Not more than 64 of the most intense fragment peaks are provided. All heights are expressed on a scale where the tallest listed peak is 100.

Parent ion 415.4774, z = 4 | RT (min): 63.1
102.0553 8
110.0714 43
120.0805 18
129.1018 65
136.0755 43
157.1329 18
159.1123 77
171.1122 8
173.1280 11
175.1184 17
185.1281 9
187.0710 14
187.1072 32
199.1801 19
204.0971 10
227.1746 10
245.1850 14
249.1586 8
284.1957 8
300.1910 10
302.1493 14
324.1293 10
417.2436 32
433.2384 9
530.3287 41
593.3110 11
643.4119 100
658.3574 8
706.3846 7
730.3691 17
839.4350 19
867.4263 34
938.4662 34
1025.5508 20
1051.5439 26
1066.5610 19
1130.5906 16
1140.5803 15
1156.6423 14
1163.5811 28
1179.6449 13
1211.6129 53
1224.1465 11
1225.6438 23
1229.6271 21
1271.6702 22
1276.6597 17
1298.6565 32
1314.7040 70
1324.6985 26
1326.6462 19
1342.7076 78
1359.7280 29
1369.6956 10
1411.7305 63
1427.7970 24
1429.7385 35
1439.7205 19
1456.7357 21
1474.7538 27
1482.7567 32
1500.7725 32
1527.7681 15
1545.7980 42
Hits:
1. IADHIRHHAKYLNA: 99%
Modified residues: none; Molecular formula: C74H115N25O19; Error: +0.2 ppm; Matched intensity: 28%; From protein: S-formylglutathione hydrolase (Esd, Q9R0P3); Residues: 269-282; Precursor neutral mass: 1657.880 Da
Ions assigned: 204.0971 [y2+], 1359.7280 [y11+], 1474.7538 [y12+], 1545.7980 [y13+], 185.1281 [b2+], 1051.5439 [b9+], 1179.6449 [b10+], 1342.7076 [b11+], 187.0710 [y2-NH3+], 1324.6985 [b11-H2O+], 157.1329 [a2+], 1314.7040 [a11+], 324.1293 [internal-ADH], 110.0714 [imm. H], 136.0755 [imm. Y]

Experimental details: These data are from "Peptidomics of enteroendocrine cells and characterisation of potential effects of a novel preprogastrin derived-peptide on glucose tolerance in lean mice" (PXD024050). The sample was taken from Mus musculus. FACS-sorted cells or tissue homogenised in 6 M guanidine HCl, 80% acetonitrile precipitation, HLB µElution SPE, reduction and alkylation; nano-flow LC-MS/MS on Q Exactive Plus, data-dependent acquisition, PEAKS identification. The experiment did not involve protease digestion of the sample.